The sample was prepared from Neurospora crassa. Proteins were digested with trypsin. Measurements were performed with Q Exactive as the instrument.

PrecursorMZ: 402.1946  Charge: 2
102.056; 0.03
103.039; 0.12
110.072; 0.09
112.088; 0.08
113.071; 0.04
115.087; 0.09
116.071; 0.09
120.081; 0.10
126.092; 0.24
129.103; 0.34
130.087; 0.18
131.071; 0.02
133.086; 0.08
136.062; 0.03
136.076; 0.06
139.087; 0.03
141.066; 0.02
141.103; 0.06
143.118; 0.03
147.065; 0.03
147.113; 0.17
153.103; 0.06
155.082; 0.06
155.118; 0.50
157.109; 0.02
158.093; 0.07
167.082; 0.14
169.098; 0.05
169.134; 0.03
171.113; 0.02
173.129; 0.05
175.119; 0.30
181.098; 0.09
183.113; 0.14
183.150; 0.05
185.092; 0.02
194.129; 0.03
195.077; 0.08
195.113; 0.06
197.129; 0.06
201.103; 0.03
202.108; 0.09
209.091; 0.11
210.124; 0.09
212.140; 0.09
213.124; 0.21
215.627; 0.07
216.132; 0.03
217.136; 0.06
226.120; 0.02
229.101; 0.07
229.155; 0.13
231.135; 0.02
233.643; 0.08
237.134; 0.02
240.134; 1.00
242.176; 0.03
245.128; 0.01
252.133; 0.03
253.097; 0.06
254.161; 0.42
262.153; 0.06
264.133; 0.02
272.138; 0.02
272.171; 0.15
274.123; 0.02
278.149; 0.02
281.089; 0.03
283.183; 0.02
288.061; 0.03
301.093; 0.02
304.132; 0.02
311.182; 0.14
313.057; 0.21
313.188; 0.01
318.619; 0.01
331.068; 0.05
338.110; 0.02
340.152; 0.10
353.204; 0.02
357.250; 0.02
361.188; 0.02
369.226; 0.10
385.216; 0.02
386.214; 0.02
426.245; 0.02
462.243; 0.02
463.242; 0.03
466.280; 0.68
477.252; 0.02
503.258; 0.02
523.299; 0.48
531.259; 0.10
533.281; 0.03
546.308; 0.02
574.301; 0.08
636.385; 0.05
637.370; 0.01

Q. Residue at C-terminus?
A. R, that is, arginine.

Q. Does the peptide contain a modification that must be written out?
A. Yes, list phosphorylation on S1.

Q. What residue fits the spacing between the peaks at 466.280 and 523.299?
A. The residue mass of glycine (G) is 57.021, which matches the gap of 57.019.

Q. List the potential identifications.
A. S(ph)LGPPPR, firm, 99%

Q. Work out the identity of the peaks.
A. 112.088 Imm-R-17; 157.109 y1-18; 158.093 y1-17; 175.119 y1; 183.113 b2-98; 233.643 y4^2; 240.134 b3-98; 252.133 internal GPP; 253.097 a2; 254.161 y2-18; 262.153 y5^2; 272.171 y2; 281.089 b2; 338.110 b3; 353.204 precursor-98^2; 369.226 y3; 466.280 y4; 523.299 y5; 636.385 y6

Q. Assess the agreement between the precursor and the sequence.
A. The m/z calculates to 402.1942, so the error is +1.0 ppm.

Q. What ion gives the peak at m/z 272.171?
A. The peak at m/z 272.171 belongs to y2, i.e. the last 2 residues (PR), charge 1+.